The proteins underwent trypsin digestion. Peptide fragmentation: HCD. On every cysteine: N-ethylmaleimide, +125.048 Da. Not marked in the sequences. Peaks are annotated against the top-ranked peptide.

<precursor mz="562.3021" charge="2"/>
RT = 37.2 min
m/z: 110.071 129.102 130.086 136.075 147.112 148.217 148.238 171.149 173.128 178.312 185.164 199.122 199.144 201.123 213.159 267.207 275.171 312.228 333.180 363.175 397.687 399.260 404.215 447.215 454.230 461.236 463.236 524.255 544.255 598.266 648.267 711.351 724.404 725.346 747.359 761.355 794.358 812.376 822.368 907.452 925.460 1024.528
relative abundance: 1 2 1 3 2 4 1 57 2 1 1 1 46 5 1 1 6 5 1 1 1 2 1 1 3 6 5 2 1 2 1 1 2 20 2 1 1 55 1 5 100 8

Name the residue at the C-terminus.
K, that is, lysine.

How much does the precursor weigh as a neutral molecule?
Taking the proton mass 1.00728 off the m/z and then multiplying by 2 gives 1122.590 Da.

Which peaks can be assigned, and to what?
mz,ion
147.112,y1 +K
275.171,y3 +GA
404.215,y4 +E
461.236,y5 +G
725.346,y7 +YT
363.175,y7^2
812.376,y8 +S
925.460,y9 +L
463.236,y9^2
1024.528,y10 +V
199.144,b2 +VV
312.228,b3 +L
399.260,b4 +S
129.102,y1-H2O
130.086,y1-NH3
201.123,y2-NH3
794.358,y8-H2O
397.687,y8-H2O^2
907.452,y9-H2O
454.230,y9-H2O^2
171.149,a2
185.164,int VL-CO
213.159,int VL
136.075,Imm-Y

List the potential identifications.
VVLSYTGEGAK
Certainty: very strong

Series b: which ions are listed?
b2, b3 and b4.